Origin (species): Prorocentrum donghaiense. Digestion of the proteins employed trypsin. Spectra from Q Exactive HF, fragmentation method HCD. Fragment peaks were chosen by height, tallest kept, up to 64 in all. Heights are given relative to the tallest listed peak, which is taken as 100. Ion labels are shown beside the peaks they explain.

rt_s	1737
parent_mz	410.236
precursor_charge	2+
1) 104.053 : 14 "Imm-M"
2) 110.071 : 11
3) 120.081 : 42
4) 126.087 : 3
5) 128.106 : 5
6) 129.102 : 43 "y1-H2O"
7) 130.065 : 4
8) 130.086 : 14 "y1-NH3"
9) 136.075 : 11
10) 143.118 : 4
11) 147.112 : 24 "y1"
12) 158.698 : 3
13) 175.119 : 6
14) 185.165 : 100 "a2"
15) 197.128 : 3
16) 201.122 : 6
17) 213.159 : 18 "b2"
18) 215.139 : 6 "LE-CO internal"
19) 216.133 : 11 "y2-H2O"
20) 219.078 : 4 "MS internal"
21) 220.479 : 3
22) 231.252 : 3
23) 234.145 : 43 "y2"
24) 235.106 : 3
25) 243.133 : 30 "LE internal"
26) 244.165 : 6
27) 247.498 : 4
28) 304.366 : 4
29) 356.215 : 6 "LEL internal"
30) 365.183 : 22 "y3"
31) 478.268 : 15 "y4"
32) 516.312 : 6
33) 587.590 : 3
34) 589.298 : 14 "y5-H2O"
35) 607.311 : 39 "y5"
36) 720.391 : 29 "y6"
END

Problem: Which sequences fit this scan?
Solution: VLELMSK - 0.99

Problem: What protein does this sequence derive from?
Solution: Uncharacterized protein (PCOR1329_LOCUS41944, A0ABN9TTR1, Prorocentrum cordatum), residues 78 to 84; the same sequence is also encoded elsewhere (other genes: 2).

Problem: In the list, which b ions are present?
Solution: b2.